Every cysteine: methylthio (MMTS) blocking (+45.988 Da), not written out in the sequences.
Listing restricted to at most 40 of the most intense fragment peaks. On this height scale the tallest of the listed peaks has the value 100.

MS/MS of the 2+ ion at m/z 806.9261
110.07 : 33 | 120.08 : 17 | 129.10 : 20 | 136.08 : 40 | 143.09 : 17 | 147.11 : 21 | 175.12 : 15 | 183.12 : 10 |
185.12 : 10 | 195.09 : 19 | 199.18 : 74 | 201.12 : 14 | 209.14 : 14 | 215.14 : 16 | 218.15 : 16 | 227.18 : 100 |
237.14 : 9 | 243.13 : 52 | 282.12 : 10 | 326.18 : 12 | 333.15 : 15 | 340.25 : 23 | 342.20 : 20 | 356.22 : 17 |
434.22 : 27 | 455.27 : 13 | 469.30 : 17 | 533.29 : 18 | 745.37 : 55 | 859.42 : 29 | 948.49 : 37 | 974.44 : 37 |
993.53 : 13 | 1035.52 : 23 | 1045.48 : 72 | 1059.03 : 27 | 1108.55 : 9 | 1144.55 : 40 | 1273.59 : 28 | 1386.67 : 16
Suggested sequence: LLLEVADNPDVTDAK
Match probability: 99%
Modifications: none | Chemical formula: C70H117N17O26 | Intensity explained: 55% | Bond coverage: 11 of 14 | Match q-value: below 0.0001 | From protein: Serine/threonine-protein phosphatase 6 regulatory ankyrin repeat subunit B (ANKRD44, Q5F478) | Observed mass: 1611.838 Da
Ions assigned:
147.11: y1
218.15: y2
434.22: y4
533.29: y5
745.37: y7
859.42: y8
974.44: y9
1045.48: y10
1144.55: y11
1273.59: y12
1386.67: y13
227.18: b2
469.30: b4
215.14: LE-CO internal
243.13: LE internal
342.20: LEV internal
356.22: LLE internal

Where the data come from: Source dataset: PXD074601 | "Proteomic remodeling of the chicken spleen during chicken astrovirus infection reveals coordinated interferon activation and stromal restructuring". Taxonomy: Gallus gallus. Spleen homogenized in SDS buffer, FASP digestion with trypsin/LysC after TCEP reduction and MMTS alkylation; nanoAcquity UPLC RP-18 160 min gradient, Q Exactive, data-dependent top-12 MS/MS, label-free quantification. The sample: strain: specific-pathogen-free White Leghorn; material: spleen; time: 4 days post-infection. Enzyme: trypsin. Instrument of acquisition: Q Exactive.